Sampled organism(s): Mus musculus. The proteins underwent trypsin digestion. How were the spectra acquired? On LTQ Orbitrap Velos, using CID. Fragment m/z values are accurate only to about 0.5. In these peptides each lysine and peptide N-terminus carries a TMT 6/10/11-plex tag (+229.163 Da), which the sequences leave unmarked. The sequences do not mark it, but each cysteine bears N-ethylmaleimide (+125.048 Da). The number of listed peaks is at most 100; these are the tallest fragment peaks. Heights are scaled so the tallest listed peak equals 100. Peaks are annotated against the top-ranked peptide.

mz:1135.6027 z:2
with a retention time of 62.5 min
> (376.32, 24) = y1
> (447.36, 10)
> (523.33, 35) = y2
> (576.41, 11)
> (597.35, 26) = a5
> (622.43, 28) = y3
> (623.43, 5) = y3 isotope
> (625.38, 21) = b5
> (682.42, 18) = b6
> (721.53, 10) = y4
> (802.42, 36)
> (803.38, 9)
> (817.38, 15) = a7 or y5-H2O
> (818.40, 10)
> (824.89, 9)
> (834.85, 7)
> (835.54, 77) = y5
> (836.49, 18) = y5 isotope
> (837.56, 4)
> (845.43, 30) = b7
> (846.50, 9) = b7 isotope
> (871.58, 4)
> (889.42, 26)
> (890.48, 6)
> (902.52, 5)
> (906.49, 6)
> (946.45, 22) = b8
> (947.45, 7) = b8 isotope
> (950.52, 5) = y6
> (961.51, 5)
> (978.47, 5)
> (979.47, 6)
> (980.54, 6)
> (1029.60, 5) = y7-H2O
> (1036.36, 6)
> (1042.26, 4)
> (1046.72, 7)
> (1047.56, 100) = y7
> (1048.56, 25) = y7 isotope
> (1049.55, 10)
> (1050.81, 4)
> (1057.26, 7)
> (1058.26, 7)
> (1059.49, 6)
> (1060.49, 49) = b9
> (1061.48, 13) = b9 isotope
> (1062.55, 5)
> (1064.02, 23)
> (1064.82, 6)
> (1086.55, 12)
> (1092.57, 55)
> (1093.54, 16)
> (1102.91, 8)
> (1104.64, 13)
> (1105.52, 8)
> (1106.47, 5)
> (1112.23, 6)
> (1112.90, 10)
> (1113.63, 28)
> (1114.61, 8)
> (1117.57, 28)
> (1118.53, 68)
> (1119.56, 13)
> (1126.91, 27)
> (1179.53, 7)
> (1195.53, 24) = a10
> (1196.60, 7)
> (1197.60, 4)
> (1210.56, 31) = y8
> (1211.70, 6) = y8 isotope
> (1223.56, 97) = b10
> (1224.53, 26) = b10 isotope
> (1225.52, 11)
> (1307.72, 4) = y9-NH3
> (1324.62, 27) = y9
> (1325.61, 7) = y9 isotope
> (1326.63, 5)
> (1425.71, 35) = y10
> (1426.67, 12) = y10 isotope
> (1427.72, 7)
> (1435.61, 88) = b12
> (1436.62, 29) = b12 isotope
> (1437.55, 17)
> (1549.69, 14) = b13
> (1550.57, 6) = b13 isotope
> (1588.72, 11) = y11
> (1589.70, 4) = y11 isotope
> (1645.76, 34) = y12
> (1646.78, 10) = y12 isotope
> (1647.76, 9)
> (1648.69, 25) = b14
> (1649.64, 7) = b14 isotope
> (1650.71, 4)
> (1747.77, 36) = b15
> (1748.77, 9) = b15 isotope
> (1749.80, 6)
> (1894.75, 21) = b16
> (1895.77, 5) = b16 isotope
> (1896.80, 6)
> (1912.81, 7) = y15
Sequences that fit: {"GAN[-17.0265]AVGYTNYPDNVVFK": "favoured"}
Observed mass: 2269.191 Da